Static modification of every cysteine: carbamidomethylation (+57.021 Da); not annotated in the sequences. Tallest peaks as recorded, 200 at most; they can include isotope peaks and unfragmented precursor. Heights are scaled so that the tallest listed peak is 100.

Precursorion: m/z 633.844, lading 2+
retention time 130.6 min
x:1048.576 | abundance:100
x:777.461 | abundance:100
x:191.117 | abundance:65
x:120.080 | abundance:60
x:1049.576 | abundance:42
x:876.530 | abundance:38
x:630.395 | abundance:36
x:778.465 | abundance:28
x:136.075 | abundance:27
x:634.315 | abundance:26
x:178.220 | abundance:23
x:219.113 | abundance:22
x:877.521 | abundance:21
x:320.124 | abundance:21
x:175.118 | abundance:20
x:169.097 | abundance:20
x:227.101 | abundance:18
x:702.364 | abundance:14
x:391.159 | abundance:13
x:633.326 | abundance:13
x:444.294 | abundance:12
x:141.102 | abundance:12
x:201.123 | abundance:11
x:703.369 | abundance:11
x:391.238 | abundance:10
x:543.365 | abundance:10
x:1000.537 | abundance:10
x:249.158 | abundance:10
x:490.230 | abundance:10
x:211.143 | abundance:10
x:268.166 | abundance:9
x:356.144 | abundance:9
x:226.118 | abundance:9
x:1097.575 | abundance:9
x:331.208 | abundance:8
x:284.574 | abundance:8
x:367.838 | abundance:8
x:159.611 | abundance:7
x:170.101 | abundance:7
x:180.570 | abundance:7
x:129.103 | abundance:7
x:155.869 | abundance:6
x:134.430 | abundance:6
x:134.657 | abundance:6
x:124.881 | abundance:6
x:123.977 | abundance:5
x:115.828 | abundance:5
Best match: AFGDVFSVIGVR
ID confidence: 0.99
Modified residues: none; Molecular formula: C59H91N15O16; Intensity explained: 63%; Backbone bonds with an ion: 8 of 11; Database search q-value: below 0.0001; Protein's organism: Homo sapiens; Measured neutral mass: 1265.673 Da
Assignments:
| m/z | ion |
|---|---|
| 175.118 | y1 |
| 331.208 | y3 |
| 444.294 | y4 |
| 543.365 | y5 |
| 630.395 | y6 |
| 777.461 | y7 |
| 876.530 | y8 |
| 1048.576 | y10 |
| 219.113 | b2 |
| 391.159 | b4 |
| 490.230 | b5 |
| 191.117 | a2 |
| 320.124 | int. FGD |
| 120.080 | imm F |
| 778.465 | y7 isotope |
| 1049.576 | y10 isotope |

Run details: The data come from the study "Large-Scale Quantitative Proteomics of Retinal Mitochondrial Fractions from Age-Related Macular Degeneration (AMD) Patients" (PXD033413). Sample species: Homo sapiens. Conditions of this sample: material: retinal pigment epithelium, organelle-enriched fraction; clinical group: early AMD (Minnesota Grading System stage 2). Proteolytic enzyme: trypsin. What were the spectra measured on? Orbitrap Fusion Lumos.